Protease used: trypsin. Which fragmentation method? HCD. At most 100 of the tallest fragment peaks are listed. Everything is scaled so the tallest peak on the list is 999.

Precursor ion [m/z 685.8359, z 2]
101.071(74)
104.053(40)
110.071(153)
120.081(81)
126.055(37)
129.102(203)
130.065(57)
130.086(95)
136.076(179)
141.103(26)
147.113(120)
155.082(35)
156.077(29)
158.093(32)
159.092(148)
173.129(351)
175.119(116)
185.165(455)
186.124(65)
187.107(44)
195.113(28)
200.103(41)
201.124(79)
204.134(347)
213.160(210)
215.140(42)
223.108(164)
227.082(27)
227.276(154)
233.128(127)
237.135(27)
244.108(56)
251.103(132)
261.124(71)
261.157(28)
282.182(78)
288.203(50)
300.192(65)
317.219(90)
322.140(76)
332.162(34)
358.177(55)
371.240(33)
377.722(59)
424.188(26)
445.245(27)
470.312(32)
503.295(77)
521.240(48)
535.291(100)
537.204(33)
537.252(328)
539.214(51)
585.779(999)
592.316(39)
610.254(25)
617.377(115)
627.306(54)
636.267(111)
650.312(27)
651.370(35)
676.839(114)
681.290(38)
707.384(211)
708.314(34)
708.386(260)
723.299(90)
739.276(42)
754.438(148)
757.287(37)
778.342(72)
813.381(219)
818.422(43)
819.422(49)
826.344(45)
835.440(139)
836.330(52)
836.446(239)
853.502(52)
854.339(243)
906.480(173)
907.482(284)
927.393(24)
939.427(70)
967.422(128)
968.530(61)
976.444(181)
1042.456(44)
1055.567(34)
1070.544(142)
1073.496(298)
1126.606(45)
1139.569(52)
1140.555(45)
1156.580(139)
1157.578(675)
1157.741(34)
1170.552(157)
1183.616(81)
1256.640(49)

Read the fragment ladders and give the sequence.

Precursor neutral mass is 1369.657 Da (m/z 685.8359, charge state 2+).

Starting from water plus a proton (19.018), the y series reads from the C-terminus:
y1 147.113: +128.095 = K
y2 204.134: +57.021 = G
y3 317.219: +113.085 = L/I
y5 535.291: +218.072 = a gap, perhaps A + M(+15.99), or M + S
y6 650.312: +115.021 = D
y7 813.381: +163.069 = Y
y8 976.444: +163.063 = Y
y9 1073.496: +97.052 = P
y10 1170.552: +97.056 = P
Gap between the last y ion and the whole peptide (MH+): 200.11 = a gap, perhaps L/I + S, or T + V

Result: <200.11>PPYYD<218.072>LGK, incomplete where a mass is shown. Any L could be I.

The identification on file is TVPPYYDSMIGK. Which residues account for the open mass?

200.11 Da is TV, whose residues add up to 200.116.
218.072 Da is SM, whose residues add up to 218.073.
The peptide's calculated mass is 1369.659 Da.

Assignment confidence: 99%
Annotated peaks:
y10++	585.78
a2	173.13
y2	204.13
y9++	537.25
y9	1073.50
y7	813.38
y1-H2O	129.10
y8	976.44
imm Y	136.08
y10	1170.55
y1	147.11
internal PPYYD	636.27
y5	535.29
y1-NH3	130.09
internal PPYYDS	723.30
y3	317.22
b2	201.12
y2-H2O	186.12
y3-NH3	300.19
internal PPY	358.18
internal PYYD	539.21
internal PPYY	521.24
y2-NH3	187.11
imm M	104.05
internal PYYDSM	757.29
internal SMI	332.16
y6	650.31
internal PYY	424.19